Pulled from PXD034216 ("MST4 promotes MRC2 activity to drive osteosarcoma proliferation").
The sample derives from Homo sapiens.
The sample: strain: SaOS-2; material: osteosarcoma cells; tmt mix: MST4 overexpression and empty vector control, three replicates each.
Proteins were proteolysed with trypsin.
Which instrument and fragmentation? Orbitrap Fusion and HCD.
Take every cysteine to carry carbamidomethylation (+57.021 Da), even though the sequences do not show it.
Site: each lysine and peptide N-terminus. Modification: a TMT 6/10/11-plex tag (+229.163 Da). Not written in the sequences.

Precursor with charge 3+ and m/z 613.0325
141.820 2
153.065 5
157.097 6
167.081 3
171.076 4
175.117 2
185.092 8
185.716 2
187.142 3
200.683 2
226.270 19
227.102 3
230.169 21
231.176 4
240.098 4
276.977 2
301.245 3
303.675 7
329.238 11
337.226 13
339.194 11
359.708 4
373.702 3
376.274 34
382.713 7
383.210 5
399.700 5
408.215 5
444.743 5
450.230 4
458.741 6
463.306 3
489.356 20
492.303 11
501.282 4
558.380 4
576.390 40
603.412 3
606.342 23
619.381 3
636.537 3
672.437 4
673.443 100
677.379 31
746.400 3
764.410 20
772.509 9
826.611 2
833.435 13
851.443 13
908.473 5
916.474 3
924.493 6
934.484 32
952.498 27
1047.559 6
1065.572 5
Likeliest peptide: VYNASSTIVPSLK
ID confidence: very high
Other possibilities: none close
Mods: only the fixed ones
Error: -0.3 ppm
Intensity explained: 76%
Protein match: Aladin (AAAS, Q9NRG9)
Position in protein: 177-189
Residues whose order the peaks leave open: none
Marked peaks: 673.443 is y4, 576.390 is y3, 376.274 is y1, 934.484 is b7-H2O, 677.379 is b4, 952.498 is b7, 606.342 is b3, 230.169 is intact tag, 764.410 is b5, 489.356 is y2, 851.443 is b6, 337.226 is y4^2+, 833.435 is b6-H2O, 492.303 is b2, 329.238 is b1, 772.509 is y5, 185.092 is int(PS), 924.493 is a7, 1047.559 is b8-H2O, 157.097 is int(PS-CO), 1065.572 is b8, 558.380 is y3-H2O, 746.400 is b5-H2O, 301.245 is a1, 167.081 is int(PS-H2O)